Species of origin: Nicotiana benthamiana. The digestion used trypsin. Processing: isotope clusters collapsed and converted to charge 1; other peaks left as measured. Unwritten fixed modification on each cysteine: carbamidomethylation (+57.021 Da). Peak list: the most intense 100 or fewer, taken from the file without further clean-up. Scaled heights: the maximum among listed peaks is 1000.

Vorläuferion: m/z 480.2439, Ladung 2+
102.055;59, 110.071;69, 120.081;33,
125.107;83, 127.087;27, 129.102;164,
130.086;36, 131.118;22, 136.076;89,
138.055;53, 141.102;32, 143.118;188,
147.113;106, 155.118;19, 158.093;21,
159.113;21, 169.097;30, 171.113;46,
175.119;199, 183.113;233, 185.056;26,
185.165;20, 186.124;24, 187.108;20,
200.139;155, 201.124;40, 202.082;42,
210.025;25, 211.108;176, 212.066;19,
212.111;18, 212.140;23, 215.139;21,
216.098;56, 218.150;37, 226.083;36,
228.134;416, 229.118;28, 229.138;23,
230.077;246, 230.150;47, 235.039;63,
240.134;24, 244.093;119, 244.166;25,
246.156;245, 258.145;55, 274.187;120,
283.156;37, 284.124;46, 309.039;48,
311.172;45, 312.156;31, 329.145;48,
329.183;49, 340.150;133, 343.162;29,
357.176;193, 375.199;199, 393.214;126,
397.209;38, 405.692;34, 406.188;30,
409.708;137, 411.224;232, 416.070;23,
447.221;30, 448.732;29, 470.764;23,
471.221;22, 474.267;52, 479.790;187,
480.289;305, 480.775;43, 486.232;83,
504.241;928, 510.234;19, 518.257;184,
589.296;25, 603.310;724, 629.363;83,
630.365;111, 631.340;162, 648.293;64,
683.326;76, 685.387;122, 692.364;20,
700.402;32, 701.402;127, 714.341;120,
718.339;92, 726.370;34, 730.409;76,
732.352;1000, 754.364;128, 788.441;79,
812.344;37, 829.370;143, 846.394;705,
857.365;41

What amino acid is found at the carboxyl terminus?
The residue is arginine (R).

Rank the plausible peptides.
* LNEVEEAR | 0.99

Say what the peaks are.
[(102.055, "E immonium"), (158.093, "y1-17"), (175.119, "y1"), (200.139, "a2"), (201.124, "internal EV-28"), (211.108, "b2-17"), (212.111, "b2-17 iso1"), (216.098, "internal NE-28"), (226.083, "internal NE-18"), (228.134, "b2"), (229.118, "internal EV"), (229.138, "b2 iso1"), (244.093, "internal NE"), (246.156, "y2"), (329.183, "a3"), (340.150, "b3-17"), (343.162, "internal NEV"), (357.176, "b3"), (375.199, "y3"), (486.232, "y4-18"), (504.241, "y4"), (603.310, "y5"), (732.352, "y6"), (829.370, "y7-17"), (846.394, "y7")]

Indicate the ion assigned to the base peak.
m/z 732.352 represents y6, namely the last 6 residues (EVEEAR), charge 1+.

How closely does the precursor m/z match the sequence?
Theoretical m/z = 480.2433, thus error = +1.3 ppm.

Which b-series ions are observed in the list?
b2 and b3.

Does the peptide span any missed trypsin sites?
It has none.